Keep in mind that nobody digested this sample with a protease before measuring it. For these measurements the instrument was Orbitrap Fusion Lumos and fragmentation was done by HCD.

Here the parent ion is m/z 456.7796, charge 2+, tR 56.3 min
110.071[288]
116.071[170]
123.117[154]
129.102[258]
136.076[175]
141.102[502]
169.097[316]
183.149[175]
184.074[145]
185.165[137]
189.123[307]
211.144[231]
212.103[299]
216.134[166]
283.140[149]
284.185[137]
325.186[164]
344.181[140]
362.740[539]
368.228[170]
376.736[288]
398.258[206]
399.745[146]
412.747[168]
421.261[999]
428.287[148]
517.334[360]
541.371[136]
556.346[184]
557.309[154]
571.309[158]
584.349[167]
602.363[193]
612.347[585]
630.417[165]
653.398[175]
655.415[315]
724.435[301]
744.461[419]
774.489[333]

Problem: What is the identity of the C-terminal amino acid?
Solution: A = alanine.

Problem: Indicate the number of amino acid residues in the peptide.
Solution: Its length is 9 residues.

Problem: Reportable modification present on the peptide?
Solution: No.

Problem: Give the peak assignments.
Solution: {"189.123": "y2", "517.334": "y5", "630.417": "y6", "744.461": "y7", "421.261": "y8^2+", "169.097": "b2", "283.140": "b3", "724.435": "b7", "412.747": "y8-NH3^2+", "141.102": "a2", "325.186": "internal PNL", "428.287": "internal SKLV", "653.398": "internal PNLSKL"}

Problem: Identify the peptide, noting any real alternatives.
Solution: APNLSKLVA
Est. probability: 99%
Close rivals: -

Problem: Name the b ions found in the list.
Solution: b2, b3 and b7.